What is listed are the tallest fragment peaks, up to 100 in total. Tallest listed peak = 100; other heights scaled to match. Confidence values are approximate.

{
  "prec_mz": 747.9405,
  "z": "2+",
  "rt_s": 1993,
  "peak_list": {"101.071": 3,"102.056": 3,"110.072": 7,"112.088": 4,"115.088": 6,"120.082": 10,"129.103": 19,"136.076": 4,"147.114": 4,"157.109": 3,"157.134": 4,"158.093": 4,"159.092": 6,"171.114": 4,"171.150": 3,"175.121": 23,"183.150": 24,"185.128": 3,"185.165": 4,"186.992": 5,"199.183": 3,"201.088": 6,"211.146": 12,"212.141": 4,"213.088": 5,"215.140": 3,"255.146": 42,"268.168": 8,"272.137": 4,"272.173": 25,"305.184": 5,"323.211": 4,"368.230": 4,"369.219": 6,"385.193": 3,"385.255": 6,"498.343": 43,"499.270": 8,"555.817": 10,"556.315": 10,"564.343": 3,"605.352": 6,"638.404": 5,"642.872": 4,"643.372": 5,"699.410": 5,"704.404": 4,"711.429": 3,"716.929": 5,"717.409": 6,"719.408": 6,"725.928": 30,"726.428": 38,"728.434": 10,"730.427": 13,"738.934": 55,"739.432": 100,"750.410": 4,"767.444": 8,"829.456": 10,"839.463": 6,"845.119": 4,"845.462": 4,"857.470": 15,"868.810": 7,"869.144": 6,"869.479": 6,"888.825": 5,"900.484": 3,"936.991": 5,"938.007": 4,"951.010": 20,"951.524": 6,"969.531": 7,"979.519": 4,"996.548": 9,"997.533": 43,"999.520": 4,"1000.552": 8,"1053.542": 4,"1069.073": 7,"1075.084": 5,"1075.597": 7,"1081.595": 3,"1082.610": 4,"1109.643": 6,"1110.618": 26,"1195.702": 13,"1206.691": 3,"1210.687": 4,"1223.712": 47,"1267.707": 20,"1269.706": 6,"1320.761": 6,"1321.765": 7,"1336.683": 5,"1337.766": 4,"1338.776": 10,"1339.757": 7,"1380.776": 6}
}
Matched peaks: 175.121 is y1, 272.173 is y2, 385.255 is y3, 498.343 is y4, 728.434 is y6, 857.470 is y7, 642.872 is y11++, 699.410 is y12++, 211.146 is b2, 268.168 is b3, 369.219 is b4, 638.404 is b6, 767.444 is b7, 997.533 is b9, 499.270 is b9++, 1110.618 is b10, 555.817 is b10++, 1223.712 is b11, 1320.761 is b12, 157.109 is y1-H2O, 158.093 is y1-NH3, 255.146 is y2-NH3, 368.230 is y3-NH3, 839.463 is y7-H2O, 996.548 is y8-NH3, 1109.643 is y9-NH3, 1210.687 is y10-NH3, 605.352 is y10-H2O++, 1267.707 is y11-NH3, 1380.776 is y12-NH3, 750.410 is b7-NH3, 979.519 is b9-H2O, 1206.691 is b11-NH3, 183.150 is a2, 738.934 is p-H2O++, 739.432 is p-NH3++, 171.114 is internal-LG, 215.140 is internal-TL, 102.056 is immonium E, 112.088 is immonium R-NH3, 556.315 is b10++ isotope, 643.372 is y11++ isotope, 1321.765 is b12 isotope
Match: PLGTLRETELLPR - 99%
Chemical formula: C66H115N19O20 | Monoisotopic mass: 1493.8566 Da | Matched intensity: 62% | Cleavages seen: 10 of 12 | Species: Acididesulfobacillus acetoxydans | Observed mass: 1493.866 Da | Specificity: one end was not made by the enzyme | Residues whose order the peaks leave open: L5-R6, T8-E9

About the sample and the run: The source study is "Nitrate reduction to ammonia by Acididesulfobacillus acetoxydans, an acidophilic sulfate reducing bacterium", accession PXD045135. Organism(s): Acididesulfobacillus acetoxydans. Experimental condition: strain: DSM 29876; material: cells; medium: anoxic basal medium with glycerol and yeast extract; time: mid-exponential phase; treatment: nitrate as electron acceptor (20 mM nitrate). Digestion of the proteins employed trypsin. Fragmentation was carried out by HCD, with Orbitrap Exploris 480 as the instrument.